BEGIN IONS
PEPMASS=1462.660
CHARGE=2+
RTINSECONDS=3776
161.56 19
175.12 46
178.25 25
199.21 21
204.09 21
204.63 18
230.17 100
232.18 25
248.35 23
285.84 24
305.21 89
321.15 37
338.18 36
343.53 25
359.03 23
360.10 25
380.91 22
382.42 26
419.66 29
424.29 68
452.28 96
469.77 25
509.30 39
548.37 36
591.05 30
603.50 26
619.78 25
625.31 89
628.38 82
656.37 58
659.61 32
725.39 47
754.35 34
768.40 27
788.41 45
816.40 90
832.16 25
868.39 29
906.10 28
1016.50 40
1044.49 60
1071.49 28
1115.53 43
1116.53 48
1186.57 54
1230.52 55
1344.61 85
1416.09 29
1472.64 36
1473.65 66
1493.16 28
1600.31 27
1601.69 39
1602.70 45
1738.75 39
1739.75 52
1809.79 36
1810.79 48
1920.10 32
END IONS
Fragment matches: 452.28 -> b1, 816.40 -> b4, 625.31 -> y5, 305.21 -> cleaved tag, 628.38 -> a3, 424.29 -> a1, 1044.49 -> b6, 656.37 -> b3, 1230.52 -> y10, 1186.57 -> b8, 1739.75 -> y14 M+1, 1810.79 -> y15 M+1, 1116.53 -> b7 M+1, 175.12 -> y1, 1602.70 -> y13 M+1, 788.41 -> a4, 1115.53 -> b7, 1016.50 -> a6, 1738.75 -> y14, 1601.69 -> y13, 509.30 -> b2, 321.15 -> y2-NH3, 338.18 -> y2, 1472.64 -> y12, 1809.79 -> y15, 754.35 -> y6, 868.39 -> y7
Peptide call: [+304.2071]-FGFC[+57.0215]PMAAHEEIC[+57.0215]TTNEGVMYR (confidence 99%)
PTMs: a TMTpro tag on the N-terminus, carbamidomethylation on C4 and carbamidomethylation on C13; Chemical formula: C120[13C]7H191N31[15N]2O38S4; Monoisotopic mass: 2923.3086 Da; Share of listed intensity explained: 58%; Backbone bonds with an ion: 15 of 21; Protein match: Fibronectin (FN1, P02751); Protein positions: 458-479; Taxon: Homo sapiens; Precursor neutral mass: 2923.305 Da; Stretches of unproven order: P5-M6, E11-I12, C13-T15, G18-M20

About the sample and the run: Biological source: Homo sapiens. Experimental condition: strain: IMR-90; material: lung fibroblast culture supernatant (secretome); method: TMT multiplexed, Orbitrap Fusion Lumos; extract: tryptic peptides. Protease used: trypsin.